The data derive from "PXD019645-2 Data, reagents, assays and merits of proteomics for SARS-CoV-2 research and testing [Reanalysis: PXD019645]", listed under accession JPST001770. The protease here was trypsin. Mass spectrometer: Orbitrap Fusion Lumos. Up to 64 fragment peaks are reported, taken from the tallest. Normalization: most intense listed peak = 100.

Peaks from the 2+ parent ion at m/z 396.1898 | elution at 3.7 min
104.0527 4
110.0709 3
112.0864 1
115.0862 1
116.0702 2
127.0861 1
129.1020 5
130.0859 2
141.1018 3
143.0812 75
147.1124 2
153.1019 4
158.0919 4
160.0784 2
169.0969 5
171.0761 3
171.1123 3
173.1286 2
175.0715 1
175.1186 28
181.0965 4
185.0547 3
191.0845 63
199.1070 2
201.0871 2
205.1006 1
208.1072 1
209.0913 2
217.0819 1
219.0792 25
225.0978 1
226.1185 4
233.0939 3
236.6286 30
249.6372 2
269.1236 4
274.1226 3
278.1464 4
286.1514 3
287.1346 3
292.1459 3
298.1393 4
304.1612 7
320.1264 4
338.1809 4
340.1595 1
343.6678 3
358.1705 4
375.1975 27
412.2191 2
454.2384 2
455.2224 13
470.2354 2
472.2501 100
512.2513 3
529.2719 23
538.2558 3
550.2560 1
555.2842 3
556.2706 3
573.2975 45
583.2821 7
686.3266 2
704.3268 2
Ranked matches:
1) SMTPAER | very high
Modifications: none
Elemental formula: C31H54N10O12S
Calculated monoisotopic mass: 790.3643 Da
Precursor error: +0.9 ppm
Bond coverage: 5 of 6
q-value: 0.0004
Precursor neutral mass: 790.365 Da
Matched peaks:
| m/z | ion |
|---|---|
| 104.0527 | M immonium |
| 112.0864 | R-NH3 immonium |
| 141.1018 | internal PA-CO |
| 158.0919 | y1-NH3 |
| 169.0969 | internal PA |
| 171.1123 | internal TP-CO |
| 175.1186 | y1 |
| 181.0965 | internal TP-H2O |
| 191.0845 | a2 |
| 199.1070 | internal TP |
| 201.0871 | internal AE |
| 205.1006 | internal MT-CO |
| 219.0792 | b2 |
| 233.0939 | internal MT |
| 236.6286 | y4^2 |
| 278.1464 | y5-H2O^2 |
| 286.1514 | y2-H2O |
| 287.1346 | y2-NH3 |
| 298.1393 | internal PAE |
| 304.1612 | y2 |
| 320.1264 | b3 |
| 343.6678 | y6-H2O^2 |
| 358.1705 | y3-NH3 |
| 375.1975 | y3 |
| 454.2384 | y4-H2O |
| 455.2224 | y4-NH3 |
| 472.2501 | y4 |
| 555.2842 | y5-H2O |
| 556.2706 | y5-NH3 |
| 573.2975 | y5 |
| 686.3266 | y6-H2O |